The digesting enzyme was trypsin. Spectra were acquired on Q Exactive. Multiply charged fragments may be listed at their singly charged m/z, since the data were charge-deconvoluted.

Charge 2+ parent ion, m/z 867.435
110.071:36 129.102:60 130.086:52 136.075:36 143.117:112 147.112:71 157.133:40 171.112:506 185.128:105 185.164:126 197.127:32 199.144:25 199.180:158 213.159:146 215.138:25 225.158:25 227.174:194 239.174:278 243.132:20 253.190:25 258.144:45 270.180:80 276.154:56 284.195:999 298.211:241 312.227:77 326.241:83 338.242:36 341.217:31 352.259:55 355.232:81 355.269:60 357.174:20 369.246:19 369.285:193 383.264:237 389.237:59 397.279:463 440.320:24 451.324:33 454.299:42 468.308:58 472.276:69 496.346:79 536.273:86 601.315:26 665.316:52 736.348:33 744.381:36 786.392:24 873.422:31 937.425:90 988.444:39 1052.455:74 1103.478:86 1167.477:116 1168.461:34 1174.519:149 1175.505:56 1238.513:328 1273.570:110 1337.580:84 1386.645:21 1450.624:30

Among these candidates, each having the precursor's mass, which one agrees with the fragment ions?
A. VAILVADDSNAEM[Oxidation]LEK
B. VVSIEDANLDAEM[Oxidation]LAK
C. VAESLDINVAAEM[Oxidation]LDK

Answer: A
Matched b and y ions stand at 15 for A, 2 for B and 2 for C.

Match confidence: very strong
Fragment annotation: 147.11: y1 | 276.15: y2 | 389.24: y3 | 536.27: y4 | 665.32: y5 | 736.35: y6 | 937.43: y8 | 1052.46: y9 | 1167.48: y10 | 1238.51: y11 | 1337.58: y12 | 171.11: b2 | 284.20: b3 | 397.28: b4 | 496.35: b5 | 129.10: y1-H2O | 130.09: y1-NH3 | 258.14: y2-H2O | 472.28: y4-CH4SO | 601.32: y5-CH4SO | 786.39: y7-CH4SO | 873.42: y8-CH4SO | 1103.48: y10-CH4SO | 1174.52: y11-CH4SO | 143.12: a2 | 369.29: a4 | 157.13: internal AI-CO | 185.13: internal AI | 185.16: internal LV-CO | 199.18: internal IL-CO | 213.16: internal LV | 215.14: internal LE-CO | 227.17: internal IL | 243.13: internal LE | 298.21: internal AIL | 326.24: internal ILV